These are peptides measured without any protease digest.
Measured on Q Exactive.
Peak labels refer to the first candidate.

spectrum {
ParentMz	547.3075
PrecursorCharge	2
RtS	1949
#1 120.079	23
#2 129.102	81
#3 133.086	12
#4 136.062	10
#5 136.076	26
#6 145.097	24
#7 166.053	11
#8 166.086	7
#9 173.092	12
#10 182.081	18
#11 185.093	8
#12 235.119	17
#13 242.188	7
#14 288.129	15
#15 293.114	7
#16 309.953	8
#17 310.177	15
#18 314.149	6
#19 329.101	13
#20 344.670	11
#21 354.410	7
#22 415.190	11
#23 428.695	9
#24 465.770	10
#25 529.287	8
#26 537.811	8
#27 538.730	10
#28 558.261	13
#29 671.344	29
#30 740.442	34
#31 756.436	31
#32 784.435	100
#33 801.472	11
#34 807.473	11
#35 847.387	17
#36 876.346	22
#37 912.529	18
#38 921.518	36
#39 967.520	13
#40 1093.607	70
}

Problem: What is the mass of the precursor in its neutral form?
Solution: Subtract 1.00728 from the m/z and multiply the result by 2: 1092.600 Da.

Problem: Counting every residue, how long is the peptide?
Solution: The peptide has 9 residues.

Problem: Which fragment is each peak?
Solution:
182.08: y1 +Y
310.18: y2 +K
807.47: y6
921.52: y7 +N
173.09: b2 +TA
558.26: b5 +NDR
671.34: b6 +I
784.44: b7 +L
912.53: b8 +K
145.10: a2
756.44: a7
1093.61: precursor
136.08: Imm-Y

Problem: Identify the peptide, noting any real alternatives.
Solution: TANDRILKY
Reliability: secure

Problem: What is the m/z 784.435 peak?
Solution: That peak, m/z 784.435, is b7: the first 7 residues (TANDRIL), charge 1+.

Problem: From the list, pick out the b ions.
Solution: b2, b5, b6, b7 and b8.

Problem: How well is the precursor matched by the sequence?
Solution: A theoretical m/z of 547.3037 puts the error at +7.0 ppm.

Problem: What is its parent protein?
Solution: Polyglutamylase complex subunit TTLL1 (TTLL1, O95922), residues 337 to 345.